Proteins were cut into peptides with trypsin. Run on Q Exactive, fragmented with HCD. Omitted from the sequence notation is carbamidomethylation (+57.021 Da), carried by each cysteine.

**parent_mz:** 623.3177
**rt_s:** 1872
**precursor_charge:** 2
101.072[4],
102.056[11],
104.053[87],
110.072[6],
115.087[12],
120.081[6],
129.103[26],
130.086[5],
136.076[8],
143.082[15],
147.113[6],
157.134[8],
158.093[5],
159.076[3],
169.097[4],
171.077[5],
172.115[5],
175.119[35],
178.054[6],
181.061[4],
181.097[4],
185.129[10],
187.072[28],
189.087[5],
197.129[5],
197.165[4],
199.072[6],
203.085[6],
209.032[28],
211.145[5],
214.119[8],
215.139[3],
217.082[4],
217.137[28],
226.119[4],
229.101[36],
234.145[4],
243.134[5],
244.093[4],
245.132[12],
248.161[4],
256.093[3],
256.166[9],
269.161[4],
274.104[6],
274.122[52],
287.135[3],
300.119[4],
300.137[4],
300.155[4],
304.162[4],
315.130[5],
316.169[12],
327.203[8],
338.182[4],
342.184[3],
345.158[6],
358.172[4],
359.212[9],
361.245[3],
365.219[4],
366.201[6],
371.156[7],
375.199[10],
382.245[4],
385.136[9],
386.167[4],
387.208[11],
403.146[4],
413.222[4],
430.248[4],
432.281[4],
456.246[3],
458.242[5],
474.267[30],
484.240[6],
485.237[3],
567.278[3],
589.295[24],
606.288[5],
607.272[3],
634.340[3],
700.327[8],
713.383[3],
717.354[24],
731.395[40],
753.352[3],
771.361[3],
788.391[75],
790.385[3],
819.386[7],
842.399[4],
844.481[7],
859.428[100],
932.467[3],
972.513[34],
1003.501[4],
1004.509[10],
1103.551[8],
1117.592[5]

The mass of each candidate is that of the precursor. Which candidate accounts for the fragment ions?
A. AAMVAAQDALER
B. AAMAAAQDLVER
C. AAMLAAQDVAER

Option C: AAMLAAQDVAER.

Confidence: 99%
Peak identities: y_1+ = 175.119, y_2+ = 304.162, y_3+ = 375.199, y_4+ = 474.267, y_5+ = 589.295, y_6+ = 717.354, y_7+ = 788.391, y_8+ = 859.428, y_9+ = 972.513, y_10+ = 1103.551, b_2+ = 143.082, b_3+ = 274.122, b_4+ = 387.208, b_5+ = 458.242, y_1-NH3+ = 158.093, y_2-NH3+ = 287.135, y_3-NH3+ = 358.172, y_6-NH3+ = 700.327, y_7-NH3+ = 771.361, y_8-NH3+ = 842.399, a_2+ = 115.087, a_4+ = 359.212, a_5+ = 430.248, internal LA-CO = 157.134, internal LA = 185.129, internal AM = 203.085, internal ML-CO = 217.137, internal QD = 244.093, internal ML = 245.132, internal LAA = 256.166, internal VAE = 300.155, internal AQD = 315.130, internal AML = 316.169, internal AAQD = 386.167, immonium Q = 101.072, immonium E = 102.056, immonium M = 104.053